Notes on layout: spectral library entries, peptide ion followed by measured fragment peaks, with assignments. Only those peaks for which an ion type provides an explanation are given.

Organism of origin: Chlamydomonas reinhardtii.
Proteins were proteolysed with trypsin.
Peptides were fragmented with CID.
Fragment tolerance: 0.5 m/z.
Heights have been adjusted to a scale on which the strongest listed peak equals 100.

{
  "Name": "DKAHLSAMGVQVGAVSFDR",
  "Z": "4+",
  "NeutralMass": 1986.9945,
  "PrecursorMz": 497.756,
  "m_z": [312.28,425.70,432.58,437.32,438.29,456.28,518.12,524.27,525.29,569.97,623.33,624.32,648.00,683.50,694.35,733.06,751.37,752.33,849.44],
  "height": [9,8,64,30,9,69,39,61,18,72,26,9,38,100,12,13,17,8,8],
  "ann": ["y5++","y8++","b13+++","y3","y3 isotope","b9++","b16+++","y4","y4 isotope","b11++","y5","y5 isotope","b13++","b14++","y6","b15++","y7","y7 isotope","b17++"]
}
How sure: very strong

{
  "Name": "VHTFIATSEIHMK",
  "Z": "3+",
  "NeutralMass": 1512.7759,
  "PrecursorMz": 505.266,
  "m_z": [237.11,278.24,372.89,376.72,414.22,415.19,423.33,458.75,472.32,485.23,493.60,499.25,528.23,588.92,598.27,609.92,618.95,639.44,651.35,657.31,658.29,669.32,670.38,744.31,745.31,752.40,845.41,846.40],
  "height": [12,6,15,6,6,7,21,6,14,5,100,28,13,4,8,9,10,48,9,12,5,13,5,20,6,5,12,6],
  "ann": ["b2","y2","y6++","b7-H2O++","y7-H2O++","y3","y7++","y8++","y12+++","b4","b9++","prec-H2O+++","y4","y10++","b5","b11-H2O++","b11++","y11++","b6-H2O","y5","y5 isotope","b6","b6 isotope","y6","y6 isotope","b7-H2O","y7","y7 isotope"]
}
How sure: very strong